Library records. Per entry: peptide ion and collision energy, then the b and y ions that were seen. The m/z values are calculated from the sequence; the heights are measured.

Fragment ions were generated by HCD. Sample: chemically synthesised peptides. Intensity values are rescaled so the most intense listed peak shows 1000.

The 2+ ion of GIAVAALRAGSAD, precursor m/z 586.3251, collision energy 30
	134.0448(40) <y1>
	171.1128(440) <b2>
	205.0819(70) <y2>
	242.1499(730) <b3>
	292.1139(20) <y3>
	341.2183(120) <b4>
	412.2554(60) <b5>
	416.2196(20) <y9++>
	420.1725(40) <y5>
	465.7538(20) <y10++>
	483.2926(50) <b6>
	484.2878(20) <b11++>
	576.2736(170) <y6>
	689.3577(240) <y7>
	752.4777(70) <b8>
	760.3948(500) <y8>
	823.5148(30) <b9>
	831.4319(1000) <y9>
	880.5363(40) <b10>
	930.5003(220) <y10>
	967.5684(40) <b11>
	1001.5374(200) <y11>

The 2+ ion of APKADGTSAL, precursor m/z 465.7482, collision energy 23
	132.1019(540) <y1>
	169.0972(60) <b2>
	203.1390(410) <y2>
	290.1711(80) <y3>
	297.1921(40) <b3>
	321.1663(30) <b7++>
	364.6823(200) <b8++>
	368.2292(50) <b4>
	400.2009(340) <b9++>
	430.2296(400) <y9++>
	448.2402(60) <y5>
	483.2562(70) <b5>
	540.2776(30) <b6>
	563.2672(40) <y6>
	634.3043(50) <y7>
	641.3253(220) <b7>
	728.3574(620) <b8>
	762.3992(160) <y8>
	799.3945(1000) <b9>
	859.4520(70) <y9>

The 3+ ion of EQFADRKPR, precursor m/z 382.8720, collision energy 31
	175.1190(50) <y1>
	258.1085(10) <b2>
	272.1717(80) <y2>
	278.6875(330) <y4++>
	336.2010(210) <y5++>
	371.7196(740) <y6++>
	400.2667(40) <y3>
	445.2538(1000) <y7++>
	509.2831(70) <y8++>

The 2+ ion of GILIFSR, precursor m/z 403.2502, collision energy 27
	171.1128(300) <b2>
	175.1190(70) <y1>
	261.6554(10) <y4++>
	262.1510(70) <y2>
	284.1969(210) <b3>
	318.1974(30) <y5++>
	409.2194(840) <y3>
	522.3035(780) <y4>
	635.3875(1000) <y5>

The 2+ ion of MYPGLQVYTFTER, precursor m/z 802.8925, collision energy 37
	175.1190(420) <y1>
	295.1111(80) <b2>
	304.1616(60) <y2>
	405.2092(100) <y3>
	552.2776(160) <y4>
	562.2694(20) <b5>
	653.3253(360) <y5>
	655.8406(80) <y11++>
	816.3887(1000) <y6>
	915.4570(740) <y7>
	1043.5156(590) <y8>
	1156.5997(170) <y9>
	1213.6212(450) <y10>
	1310.6740(460) <y11>

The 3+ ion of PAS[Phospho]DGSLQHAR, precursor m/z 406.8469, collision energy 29
	169.0972(140) <b2>
	175.1190(420) <y1>
	192.1111(200) <y3++>
	246.1561(440) <y2>
	256.1404(40) <y4++>
	312.6824(40) <y5++>
	336.0955(60) <b3>
	356.1985(60) <y6++>
	383.2150(1000) <y3>
	384.7092(220) <y7++>
	442.2227(80) <y8++>
	451.1225(60) <b4>
	511.2736(630) <y4>
	595.1760(60) <b6>
	624.3576(220) <y5>
	711.3896(130) <y6>
	768.4111(100) <y7>

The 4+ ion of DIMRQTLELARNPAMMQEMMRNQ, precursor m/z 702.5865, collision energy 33
	147.0764(926) <y1>
	229.1183(531) <b2>
	261.1194(86) <y2>
	340.1544(62) <y5++>
	360.1588(86) <b3>
	373.1867(37) <b6++>
	417.2205(222) <y3>
	468.7049(25) <y7++>
	494.2500(49) <b8++>
	534.2252(37) <y8++>
	537.2875(37) <b14+++>
	548.2609(383) <y4>
	550.7921(25) <b9++>
	644.3185(62) <b5>
	664.3612(123) <b11++>
	679.3015(432) <y5>
	721.3826(679) <b12++>
	745.3661(74) <b6>
	805.4276(716) <b14++>
	808.3440(506) <y6>
	849.7422(86) <b21+++>
	858.4502(111) <b7>
	870.9478(1000) <b15++>
	936.4681(420) <b16++>
	987.4928(99) <b8>
	1000.4974(111) <b17++>
	1065.0187(99) <b18++>
	1067.4431(49) <y8>